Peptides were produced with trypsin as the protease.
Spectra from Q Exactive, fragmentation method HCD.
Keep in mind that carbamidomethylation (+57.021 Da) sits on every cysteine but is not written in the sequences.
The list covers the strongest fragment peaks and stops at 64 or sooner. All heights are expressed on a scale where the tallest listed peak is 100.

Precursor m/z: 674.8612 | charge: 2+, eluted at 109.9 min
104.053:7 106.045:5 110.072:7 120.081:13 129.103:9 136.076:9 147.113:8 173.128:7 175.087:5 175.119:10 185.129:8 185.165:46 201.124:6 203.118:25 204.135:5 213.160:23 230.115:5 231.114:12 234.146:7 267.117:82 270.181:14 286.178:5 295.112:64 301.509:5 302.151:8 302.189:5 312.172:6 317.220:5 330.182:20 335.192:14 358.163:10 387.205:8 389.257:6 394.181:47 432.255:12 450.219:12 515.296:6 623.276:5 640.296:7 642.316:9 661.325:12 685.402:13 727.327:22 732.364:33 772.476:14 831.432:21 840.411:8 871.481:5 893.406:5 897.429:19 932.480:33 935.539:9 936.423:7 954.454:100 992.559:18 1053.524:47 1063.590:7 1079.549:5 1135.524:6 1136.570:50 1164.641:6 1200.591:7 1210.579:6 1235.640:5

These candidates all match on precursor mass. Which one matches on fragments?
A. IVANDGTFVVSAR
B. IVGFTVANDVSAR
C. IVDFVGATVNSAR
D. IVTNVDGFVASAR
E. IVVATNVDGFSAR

B fits best. Matched b and y ions stand at 5 for A, 11 for B, 4 for C, 4 for D and 4 for E.

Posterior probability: 0.99
Peak labels: 120.081 (immonium F), 175.119 (y1), 185.165 (a2), 213.160 (b2), 270.181 (b3), 432.255 (y4), 661.325 (y6), 732.364 (y7), 831.432 (y8), 932.480 (y9), 1079.549 (y10), 1136.570 (y11), 1235.640 (y12)